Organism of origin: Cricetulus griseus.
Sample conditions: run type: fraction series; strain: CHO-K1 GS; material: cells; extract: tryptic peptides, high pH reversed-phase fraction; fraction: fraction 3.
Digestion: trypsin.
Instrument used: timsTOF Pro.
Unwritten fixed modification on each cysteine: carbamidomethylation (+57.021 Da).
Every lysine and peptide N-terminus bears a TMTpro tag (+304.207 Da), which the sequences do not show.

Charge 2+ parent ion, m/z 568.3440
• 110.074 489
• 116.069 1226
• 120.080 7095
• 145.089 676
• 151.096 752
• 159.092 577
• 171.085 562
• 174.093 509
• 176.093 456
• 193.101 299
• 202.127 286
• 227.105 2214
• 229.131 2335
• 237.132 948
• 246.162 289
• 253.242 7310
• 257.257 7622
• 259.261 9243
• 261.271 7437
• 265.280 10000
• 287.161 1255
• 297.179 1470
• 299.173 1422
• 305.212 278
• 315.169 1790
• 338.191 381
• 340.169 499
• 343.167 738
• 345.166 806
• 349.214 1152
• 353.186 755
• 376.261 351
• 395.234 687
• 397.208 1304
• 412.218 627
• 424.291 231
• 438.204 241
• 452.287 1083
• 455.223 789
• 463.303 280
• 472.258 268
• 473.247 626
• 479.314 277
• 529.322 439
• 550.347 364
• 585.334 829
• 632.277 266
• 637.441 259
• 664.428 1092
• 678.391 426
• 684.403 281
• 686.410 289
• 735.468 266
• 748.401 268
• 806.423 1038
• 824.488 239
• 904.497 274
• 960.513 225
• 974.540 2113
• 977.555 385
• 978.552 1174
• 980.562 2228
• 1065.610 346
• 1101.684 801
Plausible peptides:
- FVLPEAR (good)
Modified residues: only the fixed ones | Molecular formula: C47[13C]7H87N11[15N]2O13 | Calculated monoisotopic mass: 1134.6722 Da | Share of listed intensity explained: 16% | Cleavages seen: 3 of 6
What each peak is:
y4 472.258
y5 585.334
y6 684.403
b1 452.287
b3 664.428
y2-17 229.131
y4-17 455.223
a1 424.291
Imm-F 120.080
whole tag 305.212